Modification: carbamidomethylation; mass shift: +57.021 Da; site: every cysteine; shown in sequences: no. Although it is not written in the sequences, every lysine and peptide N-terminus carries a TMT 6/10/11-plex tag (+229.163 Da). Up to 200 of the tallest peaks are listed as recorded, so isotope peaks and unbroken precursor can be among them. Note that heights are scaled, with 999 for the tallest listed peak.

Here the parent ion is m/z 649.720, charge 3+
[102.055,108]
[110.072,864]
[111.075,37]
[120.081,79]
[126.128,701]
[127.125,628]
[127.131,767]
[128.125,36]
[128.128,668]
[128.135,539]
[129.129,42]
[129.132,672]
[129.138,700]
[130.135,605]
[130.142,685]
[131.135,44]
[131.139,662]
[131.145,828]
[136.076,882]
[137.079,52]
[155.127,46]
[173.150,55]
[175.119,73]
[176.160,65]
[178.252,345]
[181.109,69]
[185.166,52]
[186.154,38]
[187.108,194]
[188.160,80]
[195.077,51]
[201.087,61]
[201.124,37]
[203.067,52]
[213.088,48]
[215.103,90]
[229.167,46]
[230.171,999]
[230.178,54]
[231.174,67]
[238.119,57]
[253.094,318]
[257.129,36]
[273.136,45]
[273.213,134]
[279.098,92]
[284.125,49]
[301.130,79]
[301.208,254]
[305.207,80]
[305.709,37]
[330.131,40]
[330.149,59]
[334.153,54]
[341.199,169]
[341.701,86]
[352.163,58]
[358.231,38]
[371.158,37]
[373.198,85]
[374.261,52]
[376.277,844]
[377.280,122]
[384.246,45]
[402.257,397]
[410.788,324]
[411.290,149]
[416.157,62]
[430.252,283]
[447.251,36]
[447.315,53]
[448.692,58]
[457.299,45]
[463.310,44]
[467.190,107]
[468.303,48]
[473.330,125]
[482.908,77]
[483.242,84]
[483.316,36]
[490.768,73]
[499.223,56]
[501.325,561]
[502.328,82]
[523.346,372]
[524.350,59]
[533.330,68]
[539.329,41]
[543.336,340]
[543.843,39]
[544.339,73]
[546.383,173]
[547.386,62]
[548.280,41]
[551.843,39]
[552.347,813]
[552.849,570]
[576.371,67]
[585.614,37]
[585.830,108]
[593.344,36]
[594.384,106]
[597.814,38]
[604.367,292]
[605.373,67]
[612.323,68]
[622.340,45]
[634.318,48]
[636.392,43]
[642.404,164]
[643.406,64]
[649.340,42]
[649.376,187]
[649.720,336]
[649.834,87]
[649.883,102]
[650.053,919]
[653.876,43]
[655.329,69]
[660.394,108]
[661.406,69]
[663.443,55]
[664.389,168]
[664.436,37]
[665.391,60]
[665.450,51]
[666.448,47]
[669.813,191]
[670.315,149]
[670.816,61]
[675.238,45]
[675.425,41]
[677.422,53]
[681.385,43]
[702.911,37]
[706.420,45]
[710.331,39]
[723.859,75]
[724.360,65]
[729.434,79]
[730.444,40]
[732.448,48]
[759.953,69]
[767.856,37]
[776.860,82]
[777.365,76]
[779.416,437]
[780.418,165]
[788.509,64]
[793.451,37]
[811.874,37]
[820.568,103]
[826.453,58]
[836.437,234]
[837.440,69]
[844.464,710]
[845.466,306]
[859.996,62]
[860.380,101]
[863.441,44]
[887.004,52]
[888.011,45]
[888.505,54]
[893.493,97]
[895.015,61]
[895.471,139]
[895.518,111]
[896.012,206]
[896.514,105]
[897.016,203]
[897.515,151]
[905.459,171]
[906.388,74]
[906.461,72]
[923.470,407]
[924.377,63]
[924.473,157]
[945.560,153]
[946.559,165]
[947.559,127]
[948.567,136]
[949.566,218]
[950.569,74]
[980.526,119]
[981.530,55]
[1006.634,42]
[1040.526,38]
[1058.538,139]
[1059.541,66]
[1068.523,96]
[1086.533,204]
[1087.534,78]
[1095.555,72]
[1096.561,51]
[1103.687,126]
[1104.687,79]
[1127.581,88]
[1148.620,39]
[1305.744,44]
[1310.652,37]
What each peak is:
Imm-E	102.06
tag reporter	126.13
tag reporter	127.13
tag reporter	127.13
tag reporter	128.13
tag reporter	128.13
tag reporter	128.14
tag reporter	129.13
tag reporter	129.13
tag reporter	129.14
tag reporter	130.14
tag reporter	130.14
tag reporter	131.14
tag reporter	131.14
tag reporter	131.15
whole tag	230.17
whole tag iso1	231.17
a1+	273.21
DPA internal	284.13
b1+	301.21
SDPA internal	371.16
y1+	376.28
y1+ iso1	377.28
a2+	402.26
y3++	410.79
y3++ iso1	411.29
b2+	430.25
y4++	468.30
b3+	543.34
b3+ iso1	544.34
y6++	552.35
y6++ iso1	552.85
b4+	642.40
b4+ iso1	643.41
precursor+++	649.72
y9++	702.91
b5+	729.43
b5+ iso1	730.44
y3+	820.57
b6-H2O+	826.45
b6+	844.46
b6+ iso1	845.47
y5+	1006.63
y6+	1103.69
y6+ iso1	1104.69
b9+	1127.58
y8+	1305.74
Putative peptide: AELVSDPADSKK (prob. 99%)
Mods: only the fixed ones
Calculated monoisotopic mass: 1946.1293 Da
Organism: Desulfitobacterium hafniense
Observed mass: 1946.138 Da
Termini: one end was not made by the enzyme
Residues whose order the peaks leave open: S10-K11

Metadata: The sample material stems from Desulfitobacterium hafniense DCB-2. The sample: strain: DCB-2; material: cells; extract: OFF-Gel peptide fraction; fraction: 02. Digestion protease: trypsin. Spectra from Orbitrap Fusion Lumos, fragmentation method HCD.